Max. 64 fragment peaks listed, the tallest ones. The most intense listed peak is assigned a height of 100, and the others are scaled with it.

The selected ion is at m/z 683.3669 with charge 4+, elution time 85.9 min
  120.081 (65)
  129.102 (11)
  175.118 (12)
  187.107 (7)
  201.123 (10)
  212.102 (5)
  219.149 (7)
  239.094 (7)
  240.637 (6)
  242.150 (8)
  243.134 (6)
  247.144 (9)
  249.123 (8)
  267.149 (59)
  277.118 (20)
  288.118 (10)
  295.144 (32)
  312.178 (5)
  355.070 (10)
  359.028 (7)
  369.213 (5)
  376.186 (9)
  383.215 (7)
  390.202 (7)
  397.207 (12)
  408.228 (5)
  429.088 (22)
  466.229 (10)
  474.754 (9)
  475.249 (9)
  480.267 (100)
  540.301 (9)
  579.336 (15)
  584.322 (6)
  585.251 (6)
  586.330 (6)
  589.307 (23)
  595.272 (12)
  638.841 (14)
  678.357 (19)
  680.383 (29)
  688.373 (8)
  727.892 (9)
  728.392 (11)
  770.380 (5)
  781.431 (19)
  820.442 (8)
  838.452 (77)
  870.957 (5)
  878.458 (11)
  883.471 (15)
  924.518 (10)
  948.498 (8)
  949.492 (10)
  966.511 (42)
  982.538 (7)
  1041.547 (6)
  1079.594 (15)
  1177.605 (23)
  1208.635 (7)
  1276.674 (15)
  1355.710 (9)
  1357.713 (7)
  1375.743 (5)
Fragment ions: 175.118 = y1 | 312.178 = y2 | 383.215 = y3 | 480.267 = y4 | 240.637 = y4²⁺ | 579.336 = y5 | 680.383 = y6 | 781.431 = y7 | 838.452 = y8 | 966.511 = y9 | 1079.594 = y10 | 540.301 = y10²⁺ | 1208.635 = y11 | 1355.710 = y12 | 678.357 = y12²⁺ | 727.892 = y13²⁺ | 295.144 = b2 | 408.228 = b3 | 878.458 = b7 | 1177.605 = b10 | 589.307 = b10²⁺ | 1276.674 = b11 | 638.841 = b11²⁺ | 1375.743 = b12 | 688.373 = b12²⁺ | 820.442 = y8-H2O | 948.498 = y9-H2O | 949.492 = y9-NH3 | 474.754 = y9-H2O²⁺ | 475.249 = y9-NH3²⁺ | 267.149 = a2 | 201.123 = internal-TV | 219.149 = internal-VF-CO | 242.150 = internal-IQ | 243.134 = internal-EI | 247.144 = internal-VF | 249.123 = internal-FE-CO | 277.118 = internal-FE | 369.213 = internal-TVPA | 376.186 = internal-VFE | 390.202 = internal-FEI | 120.081 = imm(F) | 728.392 = y13²⁺ isotope
Sequence: FFLNKPMLADVVFEIQGTTVPAHR (prob. 99%)
PTMs: none; Formula: C127H196N32O33S; Precursor mass error: +0.8 ppm; Matched intensity: 81%; From protein: Rho-related BTB domain-containing protein 3 (RHOBTB3, O94955); Species: Homo sapiens; Precursor neutral mass: 2729.438 Da; Residues the ladder does not order: N4-M7, L8-D10

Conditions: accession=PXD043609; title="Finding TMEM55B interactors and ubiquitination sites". The sample is from Homo sapiens. Experimental condition: strain: U2OS; material: cells; genotype: overexpression of TMEM55B-GFP; extract: GFP immunoprecipitation, gel bands. Digestion: trypsin. Fragmentation: HCD; instrument: Orbitrap Fusion Lumos.